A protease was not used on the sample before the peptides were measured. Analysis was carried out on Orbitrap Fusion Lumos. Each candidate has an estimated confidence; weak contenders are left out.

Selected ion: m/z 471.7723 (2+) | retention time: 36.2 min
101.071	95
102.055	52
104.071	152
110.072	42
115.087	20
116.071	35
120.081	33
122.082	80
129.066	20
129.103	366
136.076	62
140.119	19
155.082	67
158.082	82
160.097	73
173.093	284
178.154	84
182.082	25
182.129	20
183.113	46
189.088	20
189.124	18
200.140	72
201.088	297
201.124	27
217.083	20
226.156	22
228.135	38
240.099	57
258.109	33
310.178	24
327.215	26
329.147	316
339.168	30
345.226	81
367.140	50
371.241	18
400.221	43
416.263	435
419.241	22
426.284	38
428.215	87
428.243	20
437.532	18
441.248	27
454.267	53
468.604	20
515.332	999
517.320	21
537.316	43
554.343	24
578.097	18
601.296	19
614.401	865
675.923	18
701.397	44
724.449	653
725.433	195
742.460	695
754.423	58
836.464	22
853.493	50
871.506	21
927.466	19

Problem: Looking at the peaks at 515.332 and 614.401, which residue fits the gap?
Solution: The gap equals 99.069 and corresponds to valine (V), which has a residue mass of 99.068.

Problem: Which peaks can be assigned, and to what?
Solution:
189.124 y(2)
345.226 y(3)
416.263 y(4)
515.332 y(5)
614.401 y(6)
742.460 y(7)
871.506 y(8)
201.088 b(2)
329.147 b(3)
428.215 b(4)
754.423 b(7)
853.493 b(8)
327.215 y(3)-H2O
725.433 y(7)-NH3
836.464 b(8)-NH3
173.093 a(2)
400.221 a(4)
200.140 internal-QV-CO
228.135 internal-QV
240.099 internal-EQ-H2O
258.109 internal-EQ
426.284 internal-VVAR
101.071 imm. Q
102.055 imm. E

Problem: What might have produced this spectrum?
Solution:
1. AEQVVARVA 0.99

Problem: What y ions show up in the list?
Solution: y2, y3, y4, y5, y6, y7 and y8.